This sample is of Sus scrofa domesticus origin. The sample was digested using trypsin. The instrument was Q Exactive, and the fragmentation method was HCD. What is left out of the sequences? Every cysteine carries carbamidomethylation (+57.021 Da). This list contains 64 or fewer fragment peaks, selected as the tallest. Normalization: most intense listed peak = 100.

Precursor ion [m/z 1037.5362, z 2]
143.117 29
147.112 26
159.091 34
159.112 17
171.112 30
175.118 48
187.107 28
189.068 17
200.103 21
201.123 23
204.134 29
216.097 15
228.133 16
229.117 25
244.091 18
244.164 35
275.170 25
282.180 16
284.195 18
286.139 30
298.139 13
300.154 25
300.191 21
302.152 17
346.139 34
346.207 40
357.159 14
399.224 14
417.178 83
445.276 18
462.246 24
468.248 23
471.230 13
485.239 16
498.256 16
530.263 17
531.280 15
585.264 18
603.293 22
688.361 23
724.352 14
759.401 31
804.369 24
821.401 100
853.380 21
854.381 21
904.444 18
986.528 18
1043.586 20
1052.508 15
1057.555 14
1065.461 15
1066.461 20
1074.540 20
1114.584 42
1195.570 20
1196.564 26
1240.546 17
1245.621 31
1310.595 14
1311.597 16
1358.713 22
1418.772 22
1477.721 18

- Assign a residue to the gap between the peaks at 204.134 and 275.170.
  The two peaks differ by 71.036; this matches alanine (A), residue mass 71.037.

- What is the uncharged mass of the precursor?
  2073.058 Da, where the mass equals 2 times (m/z − 1.00728).

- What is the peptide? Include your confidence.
  - MGIDISVLMGANIANEVAAGK: 99%

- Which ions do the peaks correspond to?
  - 147.112: y_1
- 187.107: y_2-NH3
- 189.068: b_2
- 200.103: internal AAG
- 204.134: y_2
- 275.170: y_3
- 282.180: internal ISV-H2O
- 286.139: internal GID
- 300.154: internal EVA
- 300.191: internal ISV
- 302.152: b_3
- 346.207: y_4
- 399.224: internal GIDI
- 417.178: b_4
- 445.276: y_5
- 530.263: b_5
- 688.361: y_7
- 759.401: y_8
- 986.528: y_10
- 1057.555: y_11
- 1114.584: y_12
- 1245.621: y_13
- 1358.713: y_14

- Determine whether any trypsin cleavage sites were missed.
  Missed sites: 0.

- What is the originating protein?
  Glycerol-3-phosphate dehydrogenase [NAD(+)] (GPD1L, A0A8D1BRW0), residues 171 to 191 (not unique: other genes encoding it, 3).

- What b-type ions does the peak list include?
  b2, b3, b4 and b5.

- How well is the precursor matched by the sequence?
  Calculation gives m/z 1037.5372, hence an error of -1.0 ppm.